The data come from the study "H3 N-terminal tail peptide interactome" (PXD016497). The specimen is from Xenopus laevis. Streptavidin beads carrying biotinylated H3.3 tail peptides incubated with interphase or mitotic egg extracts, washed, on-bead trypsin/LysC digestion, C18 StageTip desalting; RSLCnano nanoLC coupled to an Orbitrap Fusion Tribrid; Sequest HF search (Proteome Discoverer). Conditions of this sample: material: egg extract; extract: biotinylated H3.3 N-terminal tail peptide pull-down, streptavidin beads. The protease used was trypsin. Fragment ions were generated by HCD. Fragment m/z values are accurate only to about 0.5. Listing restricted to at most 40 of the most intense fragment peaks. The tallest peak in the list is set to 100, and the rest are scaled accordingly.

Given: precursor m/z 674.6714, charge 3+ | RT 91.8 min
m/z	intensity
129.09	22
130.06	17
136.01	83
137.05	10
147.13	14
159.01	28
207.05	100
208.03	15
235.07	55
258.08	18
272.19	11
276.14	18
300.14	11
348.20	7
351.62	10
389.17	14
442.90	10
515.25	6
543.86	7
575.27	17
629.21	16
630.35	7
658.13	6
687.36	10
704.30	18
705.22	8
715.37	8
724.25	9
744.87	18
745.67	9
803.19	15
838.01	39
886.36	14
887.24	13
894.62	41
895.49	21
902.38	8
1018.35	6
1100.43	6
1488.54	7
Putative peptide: AYLWDNNKDVVEWLEK
Confidence: 99%
Alternative assignments: none
Modifications: none | Formula: C94H136N22O28 | Monoisotopic mass: 2020.9894 Da | Mass error: +1.4 ppm | Share of listed intensity explained: 72% | Bond coverage: 10 of 15 | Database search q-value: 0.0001 | Order not shown by the fragments: A1-Y2, N6-D9
Fragment annotation:
y1: 147.13
y2: 276.14
y3: 389.17
y4: 575.27
y5: 704.30
y7: 902.38
y11++: 687.36
y12: 1488.54
y12++: 744.87
y13++: 838.01
y14++: 894.62
b2: 235.07
b3: 348.20
b12++: 724.25
y1-H2O: 129.09
y2-H2O: 258.08
b12-H2O++: 715.37
a2: 207.05
immonium Y: 136.01
immonium W: 159.01
y5 isotope: 705.22